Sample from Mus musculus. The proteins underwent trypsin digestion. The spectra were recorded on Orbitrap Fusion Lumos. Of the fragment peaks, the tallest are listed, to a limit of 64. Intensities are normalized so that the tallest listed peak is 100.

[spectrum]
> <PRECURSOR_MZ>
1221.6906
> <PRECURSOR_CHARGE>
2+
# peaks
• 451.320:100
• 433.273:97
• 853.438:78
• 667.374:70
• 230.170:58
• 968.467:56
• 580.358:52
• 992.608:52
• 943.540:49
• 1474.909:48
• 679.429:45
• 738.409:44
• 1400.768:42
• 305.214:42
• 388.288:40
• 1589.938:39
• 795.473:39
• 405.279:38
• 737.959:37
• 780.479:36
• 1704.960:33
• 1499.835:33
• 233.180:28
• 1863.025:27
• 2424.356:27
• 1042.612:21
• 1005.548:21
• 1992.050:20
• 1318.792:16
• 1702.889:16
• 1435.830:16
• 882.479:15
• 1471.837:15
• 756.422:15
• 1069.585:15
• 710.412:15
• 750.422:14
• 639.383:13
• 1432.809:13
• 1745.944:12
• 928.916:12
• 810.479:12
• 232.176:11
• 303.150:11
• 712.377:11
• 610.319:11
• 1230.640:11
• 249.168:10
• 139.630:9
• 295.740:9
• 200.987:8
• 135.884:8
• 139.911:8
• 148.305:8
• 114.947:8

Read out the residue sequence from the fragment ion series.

Precursor record: m/z 1221.6906 | charge 2+ | neutral mass 2441.367 Da.

For the y series, read from the C-terminus and start from water plus a proton (19.018):
y1 451.320: +432.302 = K(+304.21)
y2 580.358: +129.038 = E
y3 679.429: +99.071 = V
y4 780.479: +101.050 = T
y5 943.540: +163.061 = Y
y6 1042.612: +99.072 = V
y7 1474.909: +432.297 = K(+304.21)
y8 1589.938: +115.029 = D
y9 1704.960: +115.022 = a mass that would fit D
Intact peptide (MH+) less the final y ion: 737.41 = an open gap

With a proton (1.007) as the starting point, the b ladder from the N-terminus reads:
b1 433.273: +432.266 = Q with the terminal +304.21
b3 667.374: +234.101 = tentatively A + Y, or F + S, or H + P, order unknown
b4 738.409: +71.035 = A
b5 853.438: +115.029 = a mass that would fit D
b6 968.467: +115.029 = D
b7 1400.768: +432.301 = K(+304.21)
b8 1499.835: +99.067 = V
b? 1863.025: +363.190 = an open gap
b? 1992.050: +129.025 = E
Last b ion to MH+ minus water: 432.31 = K(+304.21)

These steps get as far as [TMTpro]-Q{234.101}A{115.029}DK[TMTpro]VYTVEK[TMTpro], leaving the gaps open.

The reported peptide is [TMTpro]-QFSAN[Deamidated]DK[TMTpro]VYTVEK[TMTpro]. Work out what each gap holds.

- FS: calculated 234.100, observed 234.101
- N[Deamidated]: calculated 115.027, observed 115.029
Calculated mass 2441.362 Da; observed 2441.367 Da.

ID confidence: 99%
Annotated peaks:
y(1) +K[TMTpro]: 451.32
y(2) +E: 580.36
y(3) +V: 679.43
y(4) +T: 780.48
y(5) +Y: 943.54
y(6) +V: 1042.61
y(7) +K[TMTpro]: 1474.91
y(7)++: 737.96
y(8) +D: 1589.94
y(8)++: 795.47
y(9) +N[Deamidated]: 1704.96
y(12)++ +FSA: 1005.55
b(1) +[TMTpro]-Q: 433.27
b(3) +FS: 667.37
b(4) +A: 738.41
b(5) +N[Deamidated]: 853.44
b(6) +D: 968.47
b(7) +K[TMTpro]: 1400.77
b(8) +V: 1499.84
b(8)++: 750.42
b(10)++ +YT: 882.48
b(11) +V: 1863.03
b(12) +E: 1992.05
b(10)-H2O: 1745.94
a(1): 405.28
a(3): 639.38
a(4): 710.41
a(8): 1471.84
whole tag: 305.21